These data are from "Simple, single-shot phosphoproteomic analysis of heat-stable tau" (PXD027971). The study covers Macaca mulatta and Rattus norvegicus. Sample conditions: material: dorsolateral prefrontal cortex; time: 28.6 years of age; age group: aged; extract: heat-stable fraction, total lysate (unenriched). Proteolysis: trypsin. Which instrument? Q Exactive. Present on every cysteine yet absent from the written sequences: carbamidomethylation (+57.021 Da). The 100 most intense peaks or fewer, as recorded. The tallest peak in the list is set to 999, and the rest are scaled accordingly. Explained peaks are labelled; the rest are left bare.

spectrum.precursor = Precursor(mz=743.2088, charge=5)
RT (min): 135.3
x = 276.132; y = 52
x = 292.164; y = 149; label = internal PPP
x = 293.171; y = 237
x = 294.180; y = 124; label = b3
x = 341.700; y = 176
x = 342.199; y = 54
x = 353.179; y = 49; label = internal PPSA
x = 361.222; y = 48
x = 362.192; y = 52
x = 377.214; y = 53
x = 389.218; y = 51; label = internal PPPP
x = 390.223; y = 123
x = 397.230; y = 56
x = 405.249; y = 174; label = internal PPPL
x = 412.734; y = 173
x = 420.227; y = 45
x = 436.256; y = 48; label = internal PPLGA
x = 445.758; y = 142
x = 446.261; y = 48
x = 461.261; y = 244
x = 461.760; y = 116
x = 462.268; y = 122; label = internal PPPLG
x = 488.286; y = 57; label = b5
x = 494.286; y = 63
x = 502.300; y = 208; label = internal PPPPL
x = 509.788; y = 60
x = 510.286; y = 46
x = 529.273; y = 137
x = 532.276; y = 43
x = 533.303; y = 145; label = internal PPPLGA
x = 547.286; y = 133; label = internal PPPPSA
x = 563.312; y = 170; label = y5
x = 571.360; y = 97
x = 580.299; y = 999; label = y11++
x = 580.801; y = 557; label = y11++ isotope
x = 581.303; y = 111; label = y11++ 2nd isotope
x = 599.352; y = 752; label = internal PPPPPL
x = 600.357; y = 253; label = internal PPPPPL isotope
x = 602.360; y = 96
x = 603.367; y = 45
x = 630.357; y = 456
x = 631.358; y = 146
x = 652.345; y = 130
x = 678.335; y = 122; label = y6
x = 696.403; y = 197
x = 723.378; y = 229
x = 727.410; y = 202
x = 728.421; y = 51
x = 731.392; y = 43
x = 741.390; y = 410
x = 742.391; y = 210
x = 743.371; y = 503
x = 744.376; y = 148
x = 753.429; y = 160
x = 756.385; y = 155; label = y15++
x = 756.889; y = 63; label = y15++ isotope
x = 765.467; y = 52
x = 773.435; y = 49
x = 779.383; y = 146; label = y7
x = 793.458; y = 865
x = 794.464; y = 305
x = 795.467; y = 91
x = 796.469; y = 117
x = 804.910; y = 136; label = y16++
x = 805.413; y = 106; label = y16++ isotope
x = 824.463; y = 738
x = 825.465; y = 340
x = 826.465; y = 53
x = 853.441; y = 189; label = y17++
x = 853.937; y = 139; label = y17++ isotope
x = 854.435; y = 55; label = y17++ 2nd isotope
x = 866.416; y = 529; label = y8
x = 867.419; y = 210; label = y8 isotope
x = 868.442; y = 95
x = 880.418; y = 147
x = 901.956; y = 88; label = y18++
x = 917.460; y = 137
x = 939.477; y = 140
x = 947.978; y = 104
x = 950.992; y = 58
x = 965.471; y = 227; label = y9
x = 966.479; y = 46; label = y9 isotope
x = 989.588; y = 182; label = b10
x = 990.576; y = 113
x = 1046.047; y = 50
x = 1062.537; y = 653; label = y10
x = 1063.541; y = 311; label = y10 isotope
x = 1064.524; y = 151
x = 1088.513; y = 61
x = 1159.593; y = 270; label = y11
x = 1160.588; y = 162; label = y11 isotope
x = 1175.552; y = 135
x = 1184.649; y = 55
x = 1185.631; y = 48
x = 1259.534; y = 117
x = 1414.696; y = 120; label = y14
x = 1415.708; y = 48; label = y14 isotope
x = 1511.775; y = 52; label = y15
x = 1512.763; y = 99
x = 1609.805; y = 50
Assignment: PVPPPPPPPLPPPPPPLGAPPPPPPSAPPVSTDTSSLR (90%)
Monoisotopic mass: 3711.0076 Da
Precursor error: +0.0 ppm
Explained intensity: 47%
Backbone bonds with an ion: 15 of 37
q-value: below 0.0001
Source protein: WAS/WASL interacting protein family member 3 (WIPF3, A0A1D5RB54)
Residues: 2-39
Organism: Macaca mulatta